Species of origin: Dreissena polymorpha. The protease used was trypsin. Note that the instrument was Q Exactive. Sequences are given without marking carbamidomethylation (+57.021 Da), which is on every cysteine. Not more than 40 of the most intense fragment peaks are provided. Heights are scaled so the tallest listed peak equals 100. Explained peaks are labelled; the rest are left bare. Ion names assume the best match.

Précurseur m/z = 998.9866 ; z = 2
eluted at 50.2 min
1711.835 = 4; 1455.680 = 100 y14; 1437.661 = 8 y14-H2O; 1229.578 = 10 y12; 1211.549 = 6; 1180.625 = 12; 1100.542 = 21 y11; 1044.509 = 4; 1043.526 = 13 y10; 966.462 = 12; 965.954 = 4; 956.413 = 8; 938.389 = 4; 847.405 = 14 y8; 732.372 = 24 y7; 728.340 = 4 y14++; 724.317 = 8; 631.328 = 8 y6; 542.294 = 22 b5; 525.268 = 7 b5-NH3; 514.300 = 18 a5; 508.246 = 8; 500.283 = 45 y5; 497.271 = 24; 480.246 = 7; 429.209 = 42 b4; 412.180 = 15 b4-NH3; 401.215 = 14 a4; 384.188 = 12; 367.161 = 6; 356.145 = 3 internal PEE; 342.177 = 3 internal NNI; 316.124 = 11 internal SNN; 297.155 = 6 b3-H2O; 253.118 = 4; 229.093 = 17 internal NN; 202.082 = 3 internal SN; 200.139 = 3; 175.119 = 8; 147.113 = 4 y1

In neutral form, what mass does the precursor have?
The value is 1995.959 Da, the product of (m/z − 1.00728) and 2.

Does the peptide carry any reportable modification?
None.

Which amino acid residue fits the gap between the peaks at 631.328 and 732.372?
Here the gap is 101.044, a match for threonine (T) with its residue mass of 101.048.

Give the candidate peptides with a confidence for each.
LSNNIPEEGPVDTMPAGQK
Est. probability: 99%

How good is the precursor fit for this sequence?
Theoretical m/z 998.9859; mass error +0.7 ppm.

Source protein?
Cation-transporting P-type ATPase N-terminal domain-containing protein (DPMN_121501, A0A9D4JTL6), residues 473 to 491.

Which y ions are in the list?
y1, y5, y6, y7, y8, y10, y11, y12 and y14.

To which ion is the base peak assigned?
That's y14 at m/z 1455.680, in other words the last 14 residues (PEEGPVDTMPAGQK), charge 1+.